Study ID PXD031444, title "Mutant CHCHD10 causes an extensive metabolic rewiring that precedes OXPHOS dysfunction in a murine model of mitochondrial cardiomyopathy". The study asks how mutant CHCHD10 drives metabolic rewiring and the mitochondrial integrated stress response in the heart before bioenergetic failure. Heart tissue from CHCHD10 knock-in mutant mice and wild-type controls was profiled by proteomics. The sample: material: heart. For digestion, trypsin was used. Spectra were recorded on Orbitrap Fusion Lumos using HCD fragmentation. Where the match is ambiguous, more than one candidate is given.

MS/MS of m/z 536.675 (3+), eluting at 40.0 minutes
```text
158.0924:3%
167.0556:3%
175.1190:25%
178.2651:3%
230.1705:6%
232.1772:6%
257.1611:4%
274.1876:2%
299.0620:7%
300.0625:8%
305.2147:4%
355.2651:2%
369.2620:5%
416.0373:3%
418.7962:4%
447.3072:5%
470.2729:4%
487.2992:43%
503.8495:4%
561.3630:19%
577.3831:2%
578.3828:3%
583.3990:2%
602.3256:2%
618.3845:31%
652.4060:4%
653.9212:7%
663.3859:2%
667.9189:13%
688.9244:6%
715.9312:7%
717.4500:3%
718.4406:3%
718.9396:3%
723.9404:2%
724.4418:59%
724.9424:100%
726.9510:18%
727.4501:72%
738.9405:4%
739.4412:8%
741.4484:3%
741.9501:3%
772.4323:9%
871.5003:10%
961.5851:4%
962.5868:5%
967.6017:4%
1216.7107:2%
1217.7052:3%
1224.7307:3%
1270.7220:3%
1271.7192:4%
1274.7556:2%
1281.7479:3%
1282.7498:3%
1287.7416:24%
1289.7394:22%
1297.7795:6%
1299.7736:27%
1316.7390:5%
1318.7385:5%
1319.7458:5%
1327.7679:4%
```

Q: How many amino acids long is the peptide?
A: 9 amino acid residues.

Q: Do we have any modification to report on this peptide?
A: Yes, modified as follows: a TMTpro tag on the N-terminus and a TMTpro tag on K1.

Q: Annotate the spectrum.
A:
ion	m/z
y1	175.1190
y2	274.1876
y4	487.2992
y5	602.3256
y7	772.4323
y8	871.5003
b1²⁺	369.2620
b2²⁺	418.7962
b3²⁺	447.3072
b4²⁺	503.8495
b5²⁺	561.3630
b6²⁺	618.3845
b7²⁺	667.9189
b8²⁺	717.4500
y1-NH3	158.0924
y2-NH3	257.1611
y4-NH3	470.2729
tag ion	305.2147

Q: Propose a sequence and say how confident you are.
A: [TMTpro]-K[TMTpro]VGIDNVVR
Estimated confidence: very strong, 99%

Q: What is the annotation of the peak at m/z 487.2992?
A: The ion at m/z 487.2992 is y4, corresponding to the last 4 residues (NVVR), charge 1+.

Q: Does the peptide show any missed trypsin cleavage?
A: 1, C-terminal to K1.